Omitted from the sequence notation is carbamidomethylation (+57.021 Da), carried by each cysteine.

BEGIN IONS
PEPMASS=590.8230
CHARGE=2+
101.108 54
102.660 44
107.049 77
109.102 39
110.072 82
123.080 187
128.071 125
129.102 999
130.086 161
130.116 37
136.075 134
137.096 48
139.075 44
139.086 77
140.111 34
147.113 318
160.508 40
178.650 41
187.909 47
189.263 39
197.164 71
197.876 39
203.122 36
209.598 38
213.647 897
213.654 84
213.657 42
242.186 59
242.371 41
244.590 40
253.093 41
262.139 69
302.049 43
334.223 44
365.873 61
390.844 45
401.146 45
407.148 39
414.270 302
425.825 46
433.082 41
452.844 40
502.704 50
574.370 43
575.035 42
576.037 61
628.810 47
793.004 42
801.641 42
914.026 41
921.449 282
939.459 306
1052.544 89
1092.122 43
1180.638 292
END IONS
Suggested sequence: KLTCTYPGIK
Estimated probability: 99%
PTMs: only the fixed ones
Molecular formula: C53H89N13O15S
Theoretical neutral mass: 1179.6322 Da
Error: -0.6 ppm
Intensity explained: 49%
Bond coverage: 5 of 9
Protein match: Phosphoribulokinase (prk, P37101)
Order not shown by the fragments: T3-Y6, P7-G8
Fragment assignments:
101.108 a1
129.102 y1-H2O
130.086 y1-NH3
136.075 Imm-Y
147.113 y1
242.186 b2
414.270 y4
921.449 b8
939.459 y8
1052.544 y9
1180.638 prec

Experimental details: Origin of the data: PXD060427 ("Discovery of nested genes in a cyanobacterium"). The analysed material came from Synechocystis sp. PCC 6803. Conditions of this sample: strain: PCC 6803; material: cells; genotype: wild type with plasmid pVZ322S expressing Slr1079-3xFLAG; treatment: bait: Slr1079-3xFLAG; time: 24 h after rhamnose induction; medium: CD medium (high-density cultivation); extract: anti-FLAG co-immunoprecipitation eluate. The enzyme used for digestion was trypsin. The experiment used Q Exactive HF as its mass spectrometer. Processing: isotope clusters collapsed and converted to charge 1; other peaks left as measured.